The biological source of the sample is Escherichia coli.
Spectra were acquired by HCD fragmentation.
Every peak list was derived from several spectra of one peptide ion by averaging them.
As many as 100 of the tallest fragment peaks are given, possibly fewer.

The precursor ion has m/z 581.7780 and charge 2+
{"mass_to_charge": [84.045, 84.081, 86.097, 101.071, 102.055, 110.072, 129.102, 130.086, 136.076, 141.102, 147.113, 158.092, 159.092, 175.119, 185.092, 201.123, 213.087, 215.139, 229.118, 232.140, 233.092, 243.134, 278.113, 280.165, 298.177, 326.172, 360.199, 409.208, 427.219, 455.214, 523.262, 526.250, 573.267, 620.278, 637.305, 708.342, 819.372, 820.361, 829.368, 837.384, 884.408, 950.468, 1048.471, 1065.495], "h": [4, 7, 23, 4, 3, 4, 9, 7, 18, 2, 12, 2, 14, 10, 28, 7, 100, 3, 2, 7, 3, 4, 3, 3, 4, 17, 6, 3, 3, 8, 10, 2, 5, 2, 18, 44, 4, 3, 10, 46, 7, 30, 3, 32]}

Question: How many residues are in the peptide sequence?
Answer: 10 residues long.

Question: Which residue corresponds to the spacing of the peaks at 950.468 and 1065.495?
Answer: The gap is 115.027, which matches aspartate (D), residue mass 115.027.

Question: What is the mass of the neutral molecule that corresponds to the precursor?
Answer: Subtract 1.00728 from the m/z and multiply the result by 2: 1161.541 Da.

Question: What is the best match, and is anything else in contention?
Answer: PDIEANYQGR (99%)

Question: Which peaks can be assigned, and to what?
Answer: 84.05 imm E-H2O, 86.10 imm L/I, 101.07 imm Q, 102.06 imm E, 136.08 imm Y, 158.09 y1-NH3+, 175.12 y1+, 185.09 a2+, 201.12 internal DI-CO, 213.09 b2+, 215.14 internal IE-CO, 229.12 internal DI, 232.14 y2+, 243.13 internal IE, 278.11 internal NY, 298.18 a3+, 326.17 b3+, 360.20 y3+, 427.22 a4+, 455.21 b4+, 523.26 y4+, 526.25 b5+, 573.27 p-NH3++, 620.28 y5-NH3+, 637.31 y5+, 708.34 y6+, 819.37 y7-H2O+, 820.36 y7-NH3+, 837.38 y7+, 950.47 y8+, 1048.47 y9-NH3+, 1065.50 y9+

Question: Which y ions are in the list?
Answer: y1, y2, y3, y4, y5, y6, y7, y8 and y9.

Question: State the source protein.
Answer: Outer membrane protein Slp (slp, P37194), residues 84 to 93.